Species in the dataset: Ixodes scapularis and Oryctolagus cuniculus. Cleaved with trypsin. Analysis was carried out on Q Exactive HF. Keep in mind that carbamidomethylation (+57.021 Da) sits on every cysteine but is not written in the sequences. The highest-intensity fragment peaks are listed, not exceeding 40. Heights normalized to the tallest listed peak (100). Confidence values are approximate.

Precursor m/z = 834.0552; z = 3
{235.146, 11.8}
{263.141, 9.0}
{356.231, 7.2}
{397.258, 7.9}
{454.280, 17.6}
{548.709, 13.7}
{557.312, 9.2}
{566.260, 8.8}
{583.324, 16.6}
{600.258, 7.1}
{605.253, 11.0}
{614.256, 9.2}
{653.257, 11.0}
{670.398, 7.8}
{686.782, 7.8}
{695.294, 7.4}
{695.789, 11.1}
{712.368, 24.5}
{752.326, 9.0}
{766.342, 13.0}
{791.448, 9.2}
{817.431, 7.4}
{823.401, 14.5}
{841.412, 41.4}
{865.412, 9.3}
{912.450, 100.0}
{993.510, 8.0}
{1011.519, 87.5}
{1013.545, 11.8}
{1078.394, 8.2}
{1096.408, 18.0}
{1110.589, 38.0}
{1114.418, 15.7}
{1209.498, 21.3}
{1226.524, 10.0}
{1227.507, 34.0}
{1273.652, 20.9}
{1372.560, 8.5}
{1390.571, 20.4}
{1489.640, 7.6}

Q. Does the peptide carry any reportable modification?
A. Reportable modification: yes; deamidation on N7.

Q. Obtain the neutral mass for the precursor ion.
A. The expression (m/z − 1.00728) × 3 evaluates to 2499.144 Da.

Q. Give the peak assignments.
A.
* 235.146 = internal-YV-CO
* 263.141 = internal-YV
* 397.258 = y3
* 454.280 = y4
* 548.709 = b10-H2O^2
* 566.260 = b5
* 583.324 = y5
* 605.253 = b11-H2O^2
* 614.256 = b11^2
* 686.782 = b12-H2O^2
* 695.789 = b12^2
* 712.368 = y6
* 823.401 = y7-H2O
* 841.412 = y7
* 912.450 = y8
* 993.510 = y9-H2O
* 1011.519 = y9
* 1096.408 = b10-H2O
* 1110.589 = y10
* 1114.418 = b10
* 1209.498 = b11-H2O
* 1227.507 = b11
* 1273.652 = y11
* 1372.560 = b12-H2O
* 1390.571 = b12
* 1489.640 = b13

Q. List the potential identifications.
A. EEGLHGN[+0.9840]CDTLYVVAEEEGHLK
Match probability: 90%
Competing matches: n/a

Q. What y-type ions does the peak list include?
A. y3, y4, y5, y6, y7, y8, y9, y10 and y11.

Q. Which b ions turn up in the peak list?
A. b5, b10, b11, b12 and b13.